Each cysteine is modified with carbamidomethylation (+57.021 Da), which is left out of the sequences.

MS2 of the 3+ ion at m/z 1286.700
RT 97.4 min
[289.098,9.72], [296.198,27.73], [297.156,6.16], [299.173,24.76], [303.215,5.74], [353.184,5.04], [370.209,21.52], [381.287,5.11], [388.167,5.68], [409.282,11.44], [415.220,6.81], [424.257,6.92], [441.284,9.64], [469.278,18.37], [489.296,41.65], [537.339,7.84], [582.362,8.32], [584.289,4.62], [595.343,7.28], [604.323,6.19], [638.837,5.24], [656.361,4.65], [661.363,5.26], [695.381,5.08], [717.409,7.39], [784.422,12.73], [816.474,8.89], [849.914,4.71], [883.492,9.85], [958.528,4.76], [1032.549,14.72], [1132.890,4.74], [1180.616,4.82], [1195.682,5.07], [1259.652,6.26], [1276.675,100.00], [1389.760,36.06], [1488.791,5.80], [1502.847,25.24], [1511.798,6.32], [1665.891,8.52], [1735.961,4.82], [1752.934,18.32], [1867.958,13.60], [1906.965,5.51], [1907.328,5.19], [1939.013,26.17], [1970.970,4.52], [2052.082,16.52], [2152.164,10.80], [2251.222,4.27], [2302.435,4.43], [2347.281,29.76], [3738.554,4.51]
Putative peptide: LGQAVLSDVLQAGCVPVVIADSYILPFSEVLDWKR (confidence 99%)
Modified residues: only the fixed ones; Formula: C177H281N43O51S; Calculated mass: 3857.0437 Da; Matched intensity: 84%; Bond coverage: 22 of 34; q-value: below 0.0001; Source protein: Exostosin-2 (EXT2, Q93063); Observed mass: 3857.078 Da
Labelled peaks:
[289.098,9.72] int(AGC), [296.198,27.73] int(VPV), [297.156,6.16] ?, [299.173,24.76] b3, [303.215,5.74] y2, [353.184,5.04] b4-NH3, [370.209,21.52] b4, [381.287,5.11] ?, [388.167,5.68] int(AGCV), [409.282,11.44] int(PVVI), [415.220,6.81] int(VLSD), [424.257,6.92] ?, [441.284,9.64] a5, [469.278,18.37] b5, [489.296,41.65] y3, [537.339,7.84] ?, [582.362,8.32] b6, [584.289,4.62] ?, [595.343,7.28] int(PVVIAD), [604.323,6.19] y4, [638.837,5.24] y10++, [656.361,4.65] ?, [661.363,5.26] ?, [695.381,5.08] y11++, [717.409,7.39] y5, [784.422,12.73] b8, [816.474,8.89] y6, [849.914,4.71] ?, [883.492,9.85] b9, [958.528,4.76] ?, [1032.549,14.72] y8, [1132.890,4.74] ?, [1180.616,4.82] ?, [1195.682,5.07] b12, [1259.652,6.26] y10-NH3, [1276.675,100.00] y10, [1389.760,36.06] y11, [1488.791,5.80] ?, [1502.847,25.24] y12, [1511.798,6.32] b15, [1665.891,8.52] y13, [1735.961,4.82] ?, [1752.934,18.32] y14, [1867.958,13.60] y15, [1906.965,5.51] ?, [1907.328,5.19] ?, [1939.013,26.17] y16, [1970.970,4.52] ?, [2052.082,16.52] y17, [2152.164,10.80] ?, [2251.222,4.27] ?, [2302.435,4.43] ?, [2347.281,29.76] y20, [3738.554,4.51] ?

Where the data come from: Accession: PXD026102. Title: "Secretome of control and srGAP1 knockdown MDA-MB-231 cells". Species sampled: Homo sapiens. Conditioned medium collected after 48 h, concentrated and buffer-exchanged, then TCA/acetone precipitated, reduced, alkylated and trypsin digested, with C18 desalting; nanoLC C18 120-min gradient, Q Exactive HF, data-dependent top-20 HCD. The sample: strain: MDA-MB-231; material: conditioned medium (secretome); health: breast cancer; time: 48 h conditioning. Digest: trypsin. Spectra were acquired on Q Exactive HF.